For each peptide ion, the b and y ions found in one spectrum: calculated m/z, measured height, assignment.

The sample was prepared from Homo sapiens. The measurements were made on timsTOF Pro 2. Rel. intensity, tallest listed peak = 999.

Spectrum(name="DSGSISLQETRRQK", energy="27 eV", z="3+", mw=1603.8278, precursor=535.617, mz_values=[347.120,409.236,473.265,529.807,573.323,629.865,660.320,665.839,673.381,701.892,945.522,1174.570], intensity_values=[137,500,170,486,999,783,504,449,632,701,302,376], ann=["b4","y6^2","y7^2","y8^2","y9^2","y10^2","b7","b12^2","y11^2","y12^2","y7","b11"])

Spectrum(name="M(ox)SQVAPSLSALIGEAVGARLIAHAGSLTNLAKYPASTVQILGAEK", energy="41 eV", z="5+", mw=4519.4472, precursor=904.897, mz_values=[235.075,276.155,347.193,363.133,462.202,517.298,533.239,607.343,688.875,717.324,758.441,788.441,830.408,844.983,902.004,917.440,952.528,958.557,984.533,988.477,1041.075,1045.589,1052.586,1101.561,1116.615,1213.679,1214.645,1359.734,1376.742,1560.880], intensity_values=[946,500,376,840,699,382,458,617,905,640,417,400,729,688,388,282,617,435,59,429,999,805,705,576,65,441,676,917,441,112], ann=["b2","y2","y3","b3","b4","y5","b5","y12^2","y13^2","b7","y7","y15^2","b8","y16^2","y17^2","b9","y18^2","y9","b20^2","b10","b21^2","y10","y20^2","b11","y22^2","y12","b12","b28^2","y13","y31^2"])

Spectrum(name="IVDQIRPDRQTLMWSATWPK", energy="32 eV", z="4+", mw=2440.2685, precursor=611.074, mz_values=[213.160,244.166,430.245,531.293,547.309,602.330,610.810,611.339,689.362,718.404,752.890,783.925,875.441,876.964,920.480,936.981,937.510,955.999,993.523,1006.482,1057.552], intensity_values=[764,777,999,483,673,392,646,856,470,758,405,536,640,868,548,666,261,424,692,340,59], ann=["b2","y2","y3","y4","b9^2","y5","y10^2","b10^2","y6","b12^2","y12^2","b13^2","y7","b14^2","b15^2","y15^2","b8","b16^2","y16^2","y8","y17^2"])